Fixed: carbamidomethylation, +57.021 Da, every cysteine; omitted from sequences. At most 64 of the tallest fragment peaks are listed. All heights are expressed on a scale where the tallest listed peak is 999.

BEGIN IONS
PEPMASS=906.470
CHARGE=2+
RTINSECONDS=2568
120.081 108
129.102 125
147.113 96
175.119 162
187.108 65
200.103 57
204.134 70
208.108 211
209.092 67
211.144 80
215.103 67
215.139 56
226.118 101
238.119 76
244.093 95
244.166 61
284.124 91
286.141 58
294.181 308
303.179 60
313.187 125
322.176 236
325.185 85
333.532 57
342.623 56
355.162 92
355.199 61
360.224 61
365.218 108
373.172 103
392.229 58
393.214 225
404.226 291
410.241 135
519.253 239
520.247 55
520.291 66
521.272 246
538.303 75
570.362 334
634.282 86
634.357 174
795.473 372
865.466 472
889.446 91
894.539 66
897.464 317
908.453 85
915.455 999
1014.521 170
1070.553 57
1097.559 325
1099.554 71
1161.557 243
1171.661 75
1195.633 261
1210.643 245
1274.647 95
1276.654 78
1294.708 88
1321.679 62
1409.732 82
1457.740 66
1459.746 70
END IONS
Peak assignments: y1 175.119, internal AQ 200.103, b2-H2O 208.108, b2-NH3 209.092, internal PL 211.144, b2 226.118, y2 303.179, internal LAQ 313.187, b3-NH3 322.176, b4-H2O 392.229, b4-NH3 393.214, y3 404.226, b4 410.241, y4 519.253, b5-H2O 520.291, b5-NH3 521.272, b5 538.303, y5 634.282, b6-NH3 634.357, precursor-H2O(2+) 897.464, y8 915.455, y9 1014.521, y10-CH4SO 1097.559, y10 1161.557, y11-CH4SO 1210.643, y11 1274.647, b12-NH3 1276.654, y13-CH4SO 1409.732
Putative peptide: QPLAQIM(+15.99)VPAIDDTQR
Confidence in the match: almost certain, 99%
Close rivals: nothing close
Modifications: oxidation on M7 | Molecular formula: C77H130N22O26S | Cleavages seen: 11 of 15 | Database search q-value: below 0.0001 | Taxon: Prevotella intermedia | Neutral mass: 1810.925 Da | Order taken from the database: Q1-P2, L3-A4, P9-I11
Probable co-eluting peptide: ETAAFVGEDVPGAPLNVK, charge 2, m/z 907.47; its peaks: y1 147.113, y3 360.224, b4 373.172, y5 570.362, y8 795.473, y9 894.539, y12 1195.633, y13 1294.708

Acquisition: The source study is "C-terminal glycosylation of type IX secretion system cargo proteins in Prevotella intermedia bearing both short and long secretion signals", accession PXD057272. Sample: Prevotella intermedia ATCC 25611 = DSM 20706. Experimental condition: strain: ATCC 25611; medium: brain-heart infusion and tryptic soy broth with hemin, vitamin K and cysteine; time: 24 h growth. Digest: trypsin. For these measurements the instrument was Orbitrap Fusion Lumos.